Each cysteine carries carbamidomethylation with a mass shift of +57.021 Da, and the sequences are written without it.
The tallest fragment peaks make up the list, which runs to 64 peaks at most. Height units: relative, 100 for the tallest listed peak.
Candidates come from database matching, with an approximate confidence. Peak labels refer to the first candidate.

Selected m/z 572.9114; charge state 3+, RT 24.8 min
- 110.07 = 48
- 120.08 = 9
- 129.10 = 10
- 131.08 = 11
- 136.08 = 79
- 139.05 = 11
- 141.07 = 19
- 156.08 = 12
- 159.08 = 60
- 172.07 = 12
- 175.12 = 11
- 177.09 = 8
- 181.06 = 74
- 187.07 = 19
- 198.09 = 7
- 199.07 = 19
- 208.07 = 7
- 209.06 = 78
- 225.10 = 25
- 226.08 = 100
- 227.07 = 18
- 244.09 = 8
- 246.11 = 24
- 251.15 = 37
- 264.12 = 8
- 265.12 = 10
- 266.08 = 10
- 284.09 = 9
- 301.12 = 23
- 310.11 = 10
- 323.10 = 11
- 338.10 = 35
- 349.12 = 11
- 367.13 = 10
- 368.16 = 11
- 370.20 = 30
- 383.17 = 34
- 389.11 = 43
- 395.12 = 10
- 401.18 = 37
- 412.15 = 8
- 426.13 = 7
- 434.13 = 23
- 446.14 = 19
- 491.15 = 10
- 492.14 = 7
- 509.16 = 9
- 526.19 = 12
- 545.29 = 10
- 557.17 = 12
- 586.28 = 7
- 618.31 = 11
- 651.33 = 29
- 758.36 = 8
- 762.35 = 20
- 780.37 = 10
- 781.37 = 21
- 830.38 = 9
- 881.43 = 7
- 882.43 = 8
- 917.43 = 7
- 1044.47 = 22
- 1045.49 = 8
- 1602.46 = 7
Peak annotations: 177.09 -> y2 +AS, 264.12 -> y3 +S, 401.18 -> y4 +H, 651.33 -> y6 +HL, 780.37 -> y7 +E, 881.43 -> y8 +T, 1044.47 -> y9 +Y, 244.09 -> b2 +Q[Deamidated]N, 159.08 -> y2-H2O, 246.11 -> y3-H2O, 383.17 -> y4-H2O, 762.35 -> y7-H2O, 226.08 -> b2-H2O, 227.07 -> b2-NH3, 526.19 -> b5-H2O, 172.07 -> internal-NG, 187.07 -> internal-GE, 225.10 -> internal-HS, 251.15 -> internal-HL, 265.12 -> internal-YT, 301.12 -> internal-ENG, 368.16 -> internal-TEH, 110.07 -> Imm-H, 136.08 -> Imm-Y, 882.43 -> y8 13C
Shortlist:
* Q[Deamidated]NENGEYTEHLHSAS	tentative, 55%
* QN[Deamidated]ENGEYTEHLHSAS	doubtful, 25%
* QNEN[Deamidated]GEYTEHLHSAS	doubtful, 15%
Localization is not certain.
Source protein: Transcription factor CP2-like protein 1 (TFCP2L1, Q9NZI6)
Taxon: Homo sapiens

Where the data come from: The material is from Homo sapiens. Fragmented using HCD.